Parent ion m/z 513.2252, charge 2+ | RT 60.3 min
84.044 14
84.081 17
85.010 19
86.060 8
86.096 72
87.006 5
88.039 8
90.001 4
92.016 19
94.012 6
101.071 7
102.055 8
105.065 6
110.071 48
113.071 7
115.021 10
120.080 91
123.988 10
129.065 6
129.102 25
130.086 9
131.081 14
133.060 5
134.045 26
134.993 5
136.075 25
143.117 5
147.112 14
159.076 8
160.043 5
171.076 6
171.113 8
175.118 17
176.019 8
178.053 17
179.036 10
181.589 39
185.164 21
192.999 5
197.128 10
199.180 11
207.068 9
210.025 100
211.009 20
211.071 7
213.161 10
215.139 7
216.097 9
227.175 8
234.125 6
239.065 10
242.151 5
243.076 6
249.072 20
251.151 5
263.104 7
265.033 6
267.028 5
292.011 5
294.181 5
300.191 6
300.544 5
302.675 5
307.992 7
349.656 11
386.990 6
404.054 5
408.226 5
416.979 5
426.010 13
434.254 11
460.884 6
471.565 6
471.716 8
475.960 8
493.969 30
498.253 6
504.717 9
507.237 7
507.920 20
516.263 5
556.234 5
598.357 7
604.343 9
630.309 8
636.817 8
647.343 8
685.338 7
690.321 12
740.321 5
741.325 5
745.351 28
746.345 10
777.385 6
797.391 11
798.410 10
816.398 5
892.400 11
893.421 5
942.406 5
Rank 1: LVSSENFDD
P(correct): 65%
Next best: another sequence or form (prob. 35%)
Precursor neutral mass: 1024.436 Da
Assignments: immonium E-H2O 84.044 | immonium L/I 86.096 | immonium D 88.039 | immonium E 102.055 | immonium F 120.080 | y1 134.045 | a2 185.164 | b2 213.161 | y2 249.072 | b3 300.191 | b5-H2O 498.253 | prec-NH3(2+) 504.717 | b5 516.263 | b6 630.309 | b7 777.385 | b8 892.400

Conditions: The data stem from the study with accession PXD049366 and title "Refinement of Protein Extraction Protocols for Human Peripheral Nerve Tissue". The material is from Homo sapiens. The sample: material: sural nerve tissue, fresh frozen; extract: RIPA buffer then 8 M urea, Bullet Blender; dose: 600 µg tissue. Protease: trypsin. Tandem mass spectra were obtained on Orbitrap Eclipse by means of HCD fragmentation.